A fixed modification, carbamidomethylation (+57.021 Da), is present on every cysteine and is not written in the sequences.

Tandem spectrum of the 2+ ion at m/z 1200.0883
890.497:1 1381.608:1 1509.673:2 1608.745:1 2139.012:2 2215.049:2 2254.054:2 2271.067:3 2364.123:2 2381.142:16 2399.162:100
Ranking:
* LASYLDKVQALEEANNDLENK with a sodium ion in place of a proton (+21.982 Da) (unlocalised), low, 40%
Observed mass: 2398.162 Da
Labelled peaks:
- 2399.162: precursor
- 2139.012: b19
- 2215.049: y19
- 1509.673: y13
- 1608.745: y14
- 1381.608: y12
- 890.497: b8

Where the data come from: Sample source (organism): Mus musculus. Digest: trypsin. Source instrument: Orbitrap Fusion Lumos. Note that fragments of known charge are reported as if singly charged.